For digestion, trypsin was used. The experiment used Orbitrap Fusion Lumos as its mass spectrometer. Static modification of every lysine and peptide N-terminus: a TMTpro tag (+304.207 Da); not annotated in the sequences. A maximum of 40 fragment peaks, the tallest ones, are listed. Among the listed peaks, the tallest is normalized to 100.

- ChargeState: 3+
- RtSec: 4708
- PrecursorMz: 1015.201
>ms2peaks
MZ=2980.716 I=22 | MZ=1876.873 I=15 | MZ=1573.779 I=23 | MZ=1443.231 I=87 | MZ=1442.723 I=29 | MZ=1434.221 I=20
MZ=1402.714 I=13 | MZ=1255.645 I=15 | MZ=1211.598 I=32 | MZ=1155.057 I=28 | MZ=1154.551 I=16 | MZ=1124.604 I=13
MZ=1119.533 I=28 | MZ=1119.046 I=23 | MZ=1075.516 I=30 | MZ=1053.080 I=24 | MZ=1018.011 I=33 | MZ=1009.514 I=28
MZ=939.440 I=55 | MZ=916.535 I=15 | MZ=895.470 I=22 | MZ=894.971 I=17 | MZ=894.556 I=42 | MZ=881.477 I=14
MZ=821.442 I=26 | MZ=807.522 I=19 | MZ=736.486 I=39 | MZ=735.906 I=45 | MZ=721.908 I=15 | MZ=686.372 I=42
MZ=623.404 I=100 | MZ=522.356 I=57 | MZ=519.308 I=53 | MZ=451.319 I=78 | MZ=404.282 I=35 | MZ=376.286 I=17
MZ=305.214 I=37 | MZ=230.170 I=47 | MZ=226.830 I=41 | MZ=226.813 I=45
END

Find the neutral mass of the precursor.
3042.581 Da, which is the difference m/z − 1.00728 multiplied by 3.

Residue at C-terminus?
The residue is lysine (K).

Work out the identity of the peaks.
{"451.319": "y1 +K", "522.356": "y2 +A", "623.404": "y3 +T", "736.486": "y4 +I", "807.522": "y5 +A", "894.556": "y6 +S", "1124.604": "y8 +DD", "1255.645": "y9 +M", "1402.714": "y10 +F", "1573.779": "y12 +GN", "1053.080": "y14(2+) +KV", "404.282": "b1 +V", "519.308": "b2 +D", "939.440": "b6", "686.372": "b7(2+) +K", "735.906": "b8(2+) +V", "821.442": "b10(2+) +GN", "894.971": "b11(2+) +F", "1018.011": "b13(2+) +MD", "1075.516": "b14(2+) +D", "1119.046": "b15(2+) +S", "1154.551": "b16(2+) +A", "376.286": "a1", "1009.514": "parent-NH3(3+)", "305.214": "tag ion", "895.470": "b11(2+) M+1", "1155.057": "b16(2+) M+1"}

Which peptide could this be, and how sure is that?
VDSSMN[+0.9840]KVGNFMDDSAITAK, 98%

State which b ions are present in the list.
b1, b2, b6, b7, b8, b10, b11, b13, b14, b15 and b16.